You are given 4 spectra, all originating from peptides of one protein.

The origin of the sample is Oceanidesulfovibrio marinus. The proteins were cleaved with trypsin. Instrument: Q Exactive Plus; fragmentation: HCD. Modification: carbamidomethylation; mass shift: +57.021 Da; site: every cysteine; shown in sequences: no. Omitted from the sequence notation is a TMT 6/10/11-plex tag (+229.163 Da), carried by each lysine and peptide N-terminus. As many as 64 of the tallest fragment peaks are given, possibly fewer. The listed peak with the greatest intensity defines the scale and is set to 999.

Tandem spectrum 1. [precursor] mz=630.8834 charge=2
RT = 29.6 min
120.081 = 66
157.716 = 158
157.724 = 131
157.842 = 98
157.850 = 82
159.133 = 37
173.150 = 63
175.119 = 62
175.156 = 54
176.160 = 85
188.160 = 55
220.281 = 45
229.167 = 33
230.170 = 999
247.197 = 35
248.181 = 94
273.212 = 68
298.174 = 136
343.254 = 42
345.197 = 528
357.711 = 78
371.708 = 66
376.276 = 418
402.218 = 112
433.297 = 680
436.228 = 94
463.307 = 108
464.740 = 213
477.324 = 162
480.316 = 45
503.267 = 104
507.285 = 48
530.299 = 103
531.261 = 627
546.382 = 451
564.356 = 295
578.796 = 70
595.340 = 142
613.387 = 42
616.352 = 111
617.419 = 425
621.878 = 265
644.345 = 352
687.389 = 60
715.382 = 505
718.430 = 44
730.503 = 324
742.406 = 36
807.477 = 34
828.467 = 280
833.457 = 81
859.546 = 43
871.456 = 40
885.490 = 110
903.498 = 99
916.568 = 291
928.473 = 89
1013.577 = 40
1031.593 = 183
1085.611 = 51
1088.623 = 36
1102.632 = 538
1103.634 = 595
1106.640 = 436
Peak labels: 230.170 = whole tag | 433.297 = y2 | 531.261 = b3 | 345.197 = b1 | 715.382 = b5 | 546.382 = y3 | 617.419 = y4 | 376.276 = y1 | 644.345 = b4 | 730.503 = y5 | 916.568 = y7 | 828.467 = b6 | 621.878 = parent-H2O^2 | 402.218 = b2 | 616.352 = a4 | 885.490 = b7 | 503.267 = a3 | 687.389 = a5 | 859.546 = y6
Peptide: DGELALGK
Probability correct: 99%

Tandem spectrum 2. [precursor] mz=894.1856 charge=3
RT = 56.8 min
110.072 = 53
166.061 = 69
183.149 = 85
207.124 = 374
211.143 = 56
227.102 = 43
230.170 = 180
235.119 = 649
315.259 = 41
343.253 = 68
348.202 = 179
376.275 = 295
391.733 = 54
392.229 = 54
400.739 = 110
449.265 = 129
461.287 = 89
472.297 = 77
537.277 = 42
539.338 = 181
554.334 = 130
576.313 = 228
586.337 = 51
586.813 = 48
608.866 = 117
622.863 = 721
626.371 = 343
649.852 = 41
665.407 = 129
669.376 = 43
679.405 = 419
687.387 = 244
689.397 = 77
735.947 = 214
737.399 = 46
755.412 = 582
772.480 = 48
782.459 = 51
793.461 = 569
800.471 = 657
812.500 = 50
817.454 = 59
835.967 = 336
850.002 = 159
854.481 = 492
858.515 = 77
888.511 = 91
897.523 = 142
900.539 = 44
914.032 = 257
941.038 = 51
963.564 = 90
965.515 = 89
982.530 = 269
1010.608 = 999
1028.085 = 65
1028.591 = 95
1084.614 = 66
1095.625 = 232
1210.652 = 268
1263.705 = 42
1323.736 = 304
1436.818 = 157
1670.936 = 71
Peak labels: 1010.608 = b7 | 622.863 = b9^2 | 800.471 = b5 | 235.119 = PH internal | 755.412 = y4 | 793.461 = b12^2 | 854.481 = y5 | 679.405 = b10^2 | 207.124 = PH-CO internal | 626.371 = y3 | 835.967 = y12^2 | 1323.736 = y9 | 376.275 = y1 | 1210.652 = y8 | 914.032 = b14^2 | 687.387 = b4 | 1095.625 = y7 | 576.313 = PHLLD internal | 735.947 = b11^2 | 539.338 = y2 | 230.170 = whole tag | 348.202 = IPH internal | 850.002 = b13^2 | 1436.818 = y10 | 897.523 = b6 | 1028.591 = b16^2 M+1 | 888.511 = parent-NH3^3 | 963.564 = b15^2 | 461.287 = IPHL internal | 965.515 = y6-NH3 | 183.149 = LP-CO internal | 472.297 = b2 | 689.397 = PHLLDL internal | 1670.936 = y12 | 343.253 = b1 | 1028.085 = b16^2 | 211.143 = LP internal | 110.072 = H immonium | 782.459 = b5-H2O | 941.038 = y14^2 | 586.337 = b3 | 772.480 = a5 | 737.399 = y4-H2O | 669.376 = b4-H2O | 315.259 = a1
Peptide: IENTLPIPHLLDLQVESYK
Probability correct: 99%

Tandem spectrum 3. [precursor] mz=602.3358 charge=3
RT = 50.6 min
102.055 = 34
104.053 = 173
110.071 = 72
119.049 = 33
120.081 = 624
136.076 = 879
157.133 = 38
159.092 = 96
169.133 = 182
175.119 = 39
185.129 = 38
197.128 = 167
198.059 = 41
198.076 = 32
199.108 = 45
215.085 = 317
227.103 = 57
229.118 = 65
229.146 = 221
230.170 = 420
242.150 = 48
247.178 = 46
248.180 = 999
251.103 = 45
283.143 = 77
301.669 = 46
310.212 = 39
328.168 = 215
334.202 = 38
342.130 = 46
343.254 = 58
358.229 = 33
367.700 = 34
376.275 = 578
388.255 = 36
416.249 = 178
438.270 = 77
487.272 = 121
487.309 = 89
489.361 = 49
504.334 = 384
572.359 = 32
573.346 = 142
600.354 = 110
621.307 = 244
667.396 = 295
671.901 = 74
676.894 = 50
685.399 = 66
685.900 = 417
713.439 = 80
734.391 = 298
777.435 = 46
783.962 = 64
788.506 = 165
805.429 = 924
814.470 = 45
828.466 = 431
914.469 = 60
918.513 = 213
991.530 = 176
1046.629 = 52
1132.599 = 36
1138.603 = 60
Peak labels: 136.076 = Y immonium | 120.081 = F immonium | 376.275 = y1 | 828.466 = b5 | 230.170 = whole tag | 504.334 = y2 | 667.396 = y3 | 991.530 = b6 | 487.272 = b2 | 600.354 = b3 | 487.309 = y2-NH3 | 713.439 = b4 | 1138.603 = b7 | 814.470 = y4 | 334.202 = y3^2 | 102.055 = E immonium | 358.229 = b1 | 572.359 = a3
Peptide: QEILDYFYQK
Probability correct: 99%

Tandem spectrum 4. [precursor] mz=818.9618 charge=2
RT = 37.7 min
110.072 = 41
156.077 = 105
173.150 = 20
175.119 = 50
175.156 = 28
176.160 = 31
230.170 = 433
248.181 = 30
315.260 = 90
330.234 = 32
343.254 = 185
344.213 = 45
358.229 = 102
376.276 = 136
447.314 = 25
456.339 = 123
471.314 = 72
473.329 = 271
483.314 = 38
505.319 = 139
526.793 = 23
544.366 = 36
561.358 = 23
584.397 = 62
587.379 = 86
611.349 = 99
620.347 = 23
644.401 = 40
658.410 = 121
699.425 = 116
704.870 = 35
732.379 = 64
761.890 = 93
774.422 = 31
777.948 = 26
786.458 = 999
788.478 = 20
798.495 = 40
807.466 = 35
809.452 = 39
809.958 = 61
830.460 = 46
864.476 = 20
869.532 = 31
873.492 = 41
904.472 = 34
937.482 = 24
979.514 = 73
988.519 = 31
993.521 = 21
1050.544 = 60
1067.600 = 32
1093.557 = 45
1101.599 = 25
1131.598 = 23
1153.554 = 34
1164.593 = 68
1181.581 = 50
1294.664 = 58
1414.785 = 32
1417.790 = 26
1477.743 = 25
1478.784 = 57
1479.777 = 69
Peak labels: 230.170 = whole tag | 473.329 = y2 | 343.254 = b1 | 376.276 = y1 | 456.339 = b2 | 658.410 = y4 | 315.260 = a1 | 587.379 = b3 | 979.514 = b7 | 1164.593 = b9 | 809.958 = parent-H2O^2 | 1050.544 = y8 | 1294.664 = y10 | 1181.581 = y9 | 830.460 = y6 | 1093.557 = b8 | 644.401 = b4 | 544.366 = y3 | 807.466 = b5 | 993.521 = y7
Peptide: IIMGYGDNAPK
Probability correct: 99%
Likely interfering peptide: QLIDVAM[+15.9949]DEK, 2+, precursor 818.46. Ions: 471.314 = b2 | 505.319 = y2 | 584.397 = b3 | 620.347 = y3 | 699.425 = b4 | 798.495 = b5 | 869.532 = b6 | 937.482 = y6 | 1131.598 = b8

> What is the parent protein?
DNA-directed RNA polymerase subunit beta (rpoB, A0ABX6NLD5).

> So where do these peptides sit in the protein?
IENTLPIPHLLDLQVESYK (11-29), QEILDYFYQK (216-225), IIMGYGDNAPK (731-741), DGELALGK (791-798).

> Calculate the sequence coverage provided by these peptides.
Together they cover 48 out of 1367 residues (4%).